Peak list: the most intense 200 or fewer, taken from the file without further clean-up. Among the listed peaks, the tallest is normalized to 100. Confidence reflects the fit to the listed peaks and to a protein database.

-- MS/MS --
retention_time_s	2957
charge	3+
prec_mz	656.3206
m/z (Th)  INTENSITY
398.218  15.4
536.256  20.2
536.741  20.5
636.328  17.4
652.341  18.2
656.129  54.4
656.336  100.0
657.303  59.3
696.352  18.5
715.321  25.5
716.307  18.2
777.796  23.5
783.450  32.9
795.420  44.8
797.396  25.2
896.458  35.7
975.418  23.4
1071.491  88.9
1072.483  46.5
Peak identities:
mz,ion
398.218,b7(2+)
536.256,y9(2+)
696.352,b6
715.321,y5
795.420,b7
896.458,b8
1071.491,y9
Top hit: GPHIYQVTPSATFFNC[Carbamidomethyl]K [very likely, 90%]
Modified residues: carbamidomethylation on C16; Monoisotopic mass: 1965.9407 Da; Precursor mass error: -0.4 ppm; Explained intensity: 36%; Source protein: Proteasome subunit alpha type-1 (Prosalpha6, P12881); Protein positions: 141-157; Protein's organism: Drosophila melanogaster; Residues whose order the peaks leave open: G1-Q6, P9-T12, F13-K17

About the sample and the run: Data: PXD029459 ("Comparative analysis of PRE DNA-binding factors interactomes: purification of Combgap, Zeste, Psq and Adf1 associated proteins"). Sample species: Drosophila melanogaster. Sample details: strain: S2 cells; material: nuclear extract; extract: immunoprecipitation eluate. The peptides result from digestion with trypsin. Spectrometer: Orbitrap Fusion Lumos.